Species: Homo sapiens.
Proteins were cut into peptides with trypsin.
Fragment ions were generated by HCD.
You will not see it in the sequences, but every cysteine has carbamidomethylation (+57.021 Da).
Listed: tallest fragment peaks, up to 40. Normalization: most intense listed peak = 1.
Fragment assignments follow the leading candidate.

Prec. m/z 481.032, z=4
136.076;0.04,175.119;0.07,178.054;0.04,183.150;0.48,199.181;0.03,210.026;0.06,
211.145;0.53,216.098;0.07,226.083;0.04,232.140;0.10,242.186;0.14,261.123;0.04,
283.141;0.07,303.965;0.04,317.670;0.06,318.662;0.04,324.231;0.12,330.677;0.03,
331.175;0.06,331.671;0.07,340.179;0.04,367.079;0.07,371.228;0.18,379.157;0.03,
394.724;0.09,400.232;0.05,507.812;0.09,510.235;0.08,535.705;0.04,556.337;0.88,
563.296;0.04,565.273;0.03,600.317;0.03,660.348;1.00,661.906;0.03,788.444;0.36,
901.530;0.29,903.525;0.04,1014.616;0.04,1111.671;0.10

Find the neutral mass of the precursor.
Taking the proton mass 1.00728 off the m/z and then multiplying by 4 gives 1920.099 Da.

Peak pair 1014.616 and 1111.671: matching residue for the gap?
The two peaks differ by 97.055; this matches proline (P), residue mass 97.053.

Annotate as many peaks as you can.
y1 175.119
y4 400.232
y5 563.296
y6 660.348
y6^2 330.677
y7 788.444
y7^2 394.724
y8 901.530
y9 1014.616
y9^2 507.812
y10 1111.671
y10^2 556.337
y10^3 371.228
b5 600.317
b6-H2O^2 340.179
internal PL-CO 183.150
internal PL 211.145
internal IK 242.186
internal PY 261.123
internal LPL 324.231
imm Y 136.076

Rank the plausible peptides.
1) QKNQTPLPLIKPYAGPR, firm